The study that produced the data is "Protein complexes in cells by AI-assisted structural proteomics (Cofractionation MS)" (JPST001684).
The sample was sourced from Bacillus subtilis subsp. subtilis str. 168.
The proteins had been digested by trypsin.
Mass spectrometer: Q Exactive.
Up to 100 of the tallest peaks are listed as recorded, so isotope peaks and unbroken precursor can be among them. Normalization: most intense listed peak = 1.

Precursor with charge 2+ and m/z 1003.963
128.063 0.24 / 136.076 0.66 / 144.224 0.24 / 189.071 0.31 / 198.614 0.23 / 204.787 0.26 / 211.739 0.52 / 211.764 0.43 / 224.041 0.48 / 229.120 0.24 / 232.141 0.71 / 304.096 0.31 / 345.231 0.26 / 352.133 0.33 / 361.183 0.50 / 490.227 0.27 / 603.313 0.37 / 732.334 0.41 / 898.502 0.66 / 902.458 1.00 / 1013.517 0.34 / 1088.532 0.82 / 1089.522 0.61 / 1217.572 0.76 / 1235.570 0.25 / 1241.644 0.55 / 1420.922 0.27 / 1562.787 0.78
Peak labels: 232.141 y2, 361.183 y3, 490.227 y4, 603.313 y5, 902.458 y8, 1088.532 y9, 1217.572 y10, 229.120 b2
Putative peptide: IDLGPM[Oxidation]M[Oxidation]EWGLEIEEGR, 99%
Elemental formula: C86H135N21O30S2
Bonds covered: 8 of 16
From protein: Ferredoxin--NADP reductase 1 (ycgT, O31475)
Position in protein: 252-268
Species: Bacillus subtilis
Measured neutral mass: 2005.911 Da
Order taken from the database: I1-D2, L3-M7, G10-E12, G16-R17